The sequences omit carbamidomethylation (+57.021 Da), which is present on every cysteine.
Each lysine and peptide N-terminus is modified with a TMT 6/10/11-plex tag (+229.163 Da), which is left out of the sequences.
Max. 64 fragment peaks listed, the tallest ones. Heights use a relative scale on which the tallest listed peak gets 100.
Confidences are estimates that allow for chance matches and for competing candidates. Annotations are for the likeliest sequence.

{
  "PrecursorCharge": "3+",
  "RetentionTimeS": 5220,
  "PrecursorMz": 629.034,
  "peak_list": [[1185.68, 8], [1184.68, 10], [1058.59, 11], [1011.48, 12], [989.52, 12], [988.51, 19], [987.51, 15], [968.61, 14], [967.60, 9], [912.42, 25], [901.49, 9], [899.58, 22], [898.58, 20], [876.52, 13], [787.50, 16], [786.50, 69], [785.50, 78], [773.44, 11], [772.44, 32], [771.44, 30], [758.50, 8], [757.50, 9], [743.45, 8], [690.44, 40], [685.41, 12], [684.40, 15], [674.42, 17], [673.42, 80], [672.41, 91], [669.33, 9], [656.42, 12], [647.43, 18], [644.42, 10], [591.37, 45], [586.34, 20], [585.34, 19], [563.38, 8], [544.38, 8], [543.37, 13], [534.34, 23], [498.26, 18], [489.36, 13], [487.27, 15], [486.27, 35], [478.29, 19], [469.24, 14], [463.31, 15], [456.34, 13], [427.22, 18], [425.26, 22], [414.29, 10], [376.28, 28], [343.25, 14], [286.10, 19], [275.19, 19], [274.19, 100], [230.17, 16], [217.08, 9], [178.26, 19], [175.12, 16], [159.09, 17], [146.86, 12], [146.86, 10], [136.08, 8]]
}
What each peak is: 175.12 -> y1 +R | 274.19 -> y2 +V | 486.27 -> y4 +PD | 585.34 -> y5 +V | 684.40 -> y6 +V | 771.44 -> y7 +S | 987.51 -> y9 +SE | 343.25 -> b1 +L | 456.34 -> b2 +I | 543.37 -> b3 +S | 672.41 -> b4 +E | 785.50 -> b5 +I | 898.58 -> b6 +L | 469.24 -> y4-NH3 | 967.60 -> b7-H2O | 644.42 -> a4 | 757.50 -> a5 | 487.27 -> y4 isotope
Best hit: LISEILSESVVPDVR [probable, 90%]
Mods: only the fixed ones; Theoretical neutral mass: 1884.0771 Da; Neutral mass: 1884.080 Da; Order not shown by the fragments: S7-E8, P12-D13

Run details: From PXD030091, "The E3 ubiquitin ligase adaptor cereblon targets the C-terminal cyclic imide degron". The study covers Homo sapiens and Bos taurus. Sample conditions: strain: HEK293T; material: cells. The digest was prepared with trypsin. Instrument = Orbitrap Fusion Lumos; fragmentation = HCD. Fragment m/z values are accurate only to about 0.5.